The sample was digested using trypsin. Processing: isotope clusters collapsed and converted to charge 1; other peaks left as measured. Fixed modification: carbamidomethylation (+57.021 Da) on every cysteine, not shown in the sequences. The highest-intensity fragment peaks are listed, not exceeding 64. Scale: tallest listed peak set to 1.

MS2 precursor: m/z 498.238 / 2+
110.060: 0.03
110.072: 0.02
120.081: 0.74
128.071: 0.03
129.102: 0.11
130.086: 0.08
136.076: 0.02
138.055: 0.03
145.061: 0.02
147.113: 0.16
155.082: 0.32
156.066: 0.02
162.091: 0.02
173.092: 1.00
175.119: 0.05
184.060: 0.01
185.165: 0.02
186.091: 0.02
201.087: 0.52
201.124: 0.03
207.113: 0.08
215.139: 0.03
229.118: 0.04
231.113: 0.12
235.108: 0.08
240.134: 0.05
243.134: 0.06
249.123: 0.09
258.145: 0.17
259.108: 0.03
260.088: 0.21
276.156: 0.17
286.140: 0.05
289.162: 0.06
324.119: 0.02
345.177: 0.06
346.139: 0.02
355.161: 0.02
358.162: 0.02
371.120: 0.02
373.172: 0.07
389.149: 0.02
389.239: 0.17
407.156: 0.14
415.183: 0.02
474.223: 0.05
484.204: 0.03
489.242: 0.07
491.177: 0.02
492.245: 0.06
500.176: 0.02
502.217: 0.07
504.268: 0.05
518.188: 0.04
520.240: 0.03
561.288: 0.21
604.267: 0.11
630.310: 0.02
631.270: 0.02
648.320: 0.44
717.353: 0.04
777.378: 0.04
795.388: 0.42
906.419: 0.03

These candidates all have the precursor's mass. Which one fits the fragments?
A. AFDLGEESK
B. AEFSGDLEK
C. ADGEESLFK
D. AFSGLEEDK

B.

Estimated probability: 99%
Marked peaks:
120.081	imm. F
129.102	y1-H2O
130.086	y1-NH3
145.061	internal SG
147.113	y1
173.092	a2
201.087	b2
201.124	internal DL-CO
207.113	internal FS-CO
215.139	internal LE-CO
229.118	internal DL
235.108	internal FS
243.134	internal LE
258.145	y2-H2O
260.088	internal SGD
276.156	y2
286.140	internal GDL
358.162	internal DLE
373.172	internal SGDL
389.239	y3
407.156	internal FSGD
415.183	internal GDLE
504.268	y4
561.288	y5
630.310	y6-H2O
648.320	y6
777.378	y7-H2O
795.388	y7
906.419	y8-H2O